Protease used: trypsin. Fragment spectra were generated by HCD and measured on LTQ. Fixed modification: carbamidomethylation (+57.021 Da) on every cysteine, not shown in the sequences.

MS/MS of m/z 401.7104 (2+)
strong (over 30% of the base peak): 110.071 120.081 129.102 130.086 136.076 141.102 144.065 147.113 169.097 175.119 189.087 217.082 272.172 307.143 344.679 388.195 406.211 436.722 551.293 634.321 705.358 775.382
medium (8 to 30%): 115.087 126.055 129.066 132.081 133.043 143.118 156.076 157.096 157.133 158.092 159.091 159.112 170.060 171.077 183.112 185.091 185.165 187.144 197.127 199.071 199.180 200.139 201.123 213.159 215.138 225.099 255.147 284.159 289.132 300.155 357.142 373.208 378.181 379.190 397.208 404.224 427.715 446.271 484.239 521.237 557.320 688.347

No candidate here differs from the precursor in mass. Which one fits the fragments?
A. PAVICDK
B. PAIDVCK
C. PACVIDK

B fits best.

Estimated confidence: 99%
What each peak is: 129.102 y1-H2O | 130.086 y1-NH3 | 133.043 C(cam) immonium | 141.102 a2 | 147.113 y1 | 169.097 b2 | 289.132 y2-H2O | 300.155 int AID | 307.143 y2 | 397.208 b4 | 406.211 y3 | 521.237 y4 | 634.321 y5 | 705.358 y6